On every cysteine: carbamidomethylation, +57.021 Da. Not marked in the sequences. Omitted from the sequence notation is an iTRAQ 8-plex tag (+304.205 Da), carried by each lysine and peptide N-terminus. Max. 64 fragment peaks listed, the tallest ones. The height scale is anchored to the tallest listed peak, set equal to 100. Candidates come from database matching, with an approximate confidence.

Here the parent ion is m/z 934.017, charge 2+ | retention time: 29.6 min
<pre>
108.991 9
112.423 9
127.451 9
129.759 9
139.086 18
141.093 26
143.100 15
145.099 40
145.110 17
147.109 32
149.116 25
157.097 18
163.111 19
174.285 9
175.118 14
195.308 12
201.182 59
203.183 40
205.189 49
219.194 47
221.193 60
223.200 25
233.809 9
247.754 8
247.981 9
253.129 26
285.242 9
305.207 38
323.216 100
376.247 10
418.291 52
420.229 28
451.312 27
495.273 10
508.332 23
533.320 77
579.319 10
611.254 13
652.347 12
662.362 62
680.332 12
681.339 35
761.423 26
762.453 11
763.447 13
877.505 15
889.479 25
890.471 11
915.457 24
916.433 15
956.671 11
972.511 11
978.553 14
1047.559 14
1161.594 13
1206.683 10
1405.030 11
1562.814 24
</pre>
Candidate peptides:
#1 IDEVQTGGGPTGK (very strong)
Chemical formula: C66[13C]14H135N21[15N]2O27; Protein's organism: Penaeus vannamei; Specificity: one end was not made by the enzyme; Stretches of unproven order: P10-T11
Identified fragments:
* 305.207 = cleaved tag
* 418.291 = b1
* 451.312 = y1
* 508.332 = y2
* 533.320 = b2
* 662.362 = b3
* 761.423 = b4
* 763.447 = y5
* 877.505 = y7
* 889.479 = b5
* 972.511 = b6-H2O
* 978.553 = y8
* 1047.559 = b7
* 1161.594 = b9

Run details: The biological material was derived from Penaeus vannamei. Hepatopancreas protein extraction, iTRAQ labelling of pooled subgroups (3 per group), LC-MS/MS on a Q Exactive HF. The proteins were cleaved with trypsin. Measurements were performed with Q Exactive HF as the instrument.